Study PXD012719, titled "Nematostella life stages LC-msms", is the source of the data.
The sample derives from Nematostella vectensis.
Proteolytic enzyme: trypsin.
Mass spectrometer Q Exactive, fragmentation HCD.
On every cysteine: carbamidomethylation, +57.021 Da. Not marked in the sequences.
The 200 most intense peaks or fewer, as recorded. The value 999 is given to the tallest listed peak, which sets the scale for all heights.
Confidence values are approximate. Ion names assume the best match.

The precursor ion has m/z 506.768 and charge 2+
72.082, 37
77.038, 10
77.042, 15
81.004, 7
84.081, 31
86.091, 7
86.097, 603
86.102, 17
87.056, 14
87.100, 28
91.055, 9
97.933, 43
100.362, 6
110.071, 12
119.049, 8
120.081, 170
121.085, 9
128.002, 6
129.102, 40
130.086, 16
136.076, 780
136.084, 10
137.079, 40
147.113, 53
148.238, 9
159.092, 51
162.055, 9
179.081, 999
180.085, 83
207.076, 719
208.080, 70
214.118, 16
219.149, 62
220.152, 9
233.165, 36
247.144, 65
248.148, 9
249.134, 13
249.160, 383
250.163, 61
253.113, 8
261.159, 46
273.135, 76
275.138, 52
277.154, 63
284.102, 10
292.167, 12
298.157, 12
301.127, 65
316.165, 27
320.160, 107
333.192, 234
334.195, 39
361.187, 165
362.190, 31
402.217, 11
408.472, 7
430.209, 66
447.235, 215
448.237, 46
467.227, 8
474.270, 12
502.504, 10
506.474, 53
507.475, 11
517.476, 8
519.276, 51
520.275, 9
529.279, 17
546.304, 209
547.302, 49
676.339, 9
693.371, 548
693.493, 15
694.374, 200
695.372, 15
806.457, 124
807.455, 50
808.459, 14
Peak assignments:
ion	m/z
Imm-V	72.082
Imm-K-NH3	84.081
Imm-L/I	86.097
Imm-N	87.056
Imm-L/I 13C	87.100
Imm-F	120.081
Imm-F 13C	121.085
y1-H2O	129.102
y1-NH3	130.086
Imm-Y	136.076
Imm-Y 13C	137.079
y1	147.113
Imm-W	159.092
a1	179.081
a1 13C	180.085
b1	207.076
b1 13C	208.080
int VN	214.118
int FV-CO	219.149
int FV-CO 13C	220.152
int IF-CO	233.165
int FV	247.144
int FV 13C	248.148
int IF	261.159
int NW-CO	273.135
a2	292.167
int NW	301.127
y2-NH3	316.165
b2	320.160
y2	333.192
y2 13C	334.195
int FVN	361.187
int FVN 13C	362.190
y3-NH3	430.209
y3	447.235
y3 13C	448.237
b3	467.227
int IFVN	474.270
y4-NH3	529.279
y4	546.304
y4 13C	547.302
y5-NH3	676.339
y5	693.371
y5 13C	694.374
y5 13C2	695.372
y6	806.457
y6 13C	807.455
y6 13C2	808.459
Rank 1: [Carbamyl]-YIFVNWK
Confidence: 90%
Lower-ranked matches: none
Calculated monoisotopic mass: 1011.5178 Da | Matched intensity: 87% | Bond coverage: 6 of 6 | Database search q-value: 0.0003 | Taxon: Nematostella vectensis | Observed mass: 1011.521 Da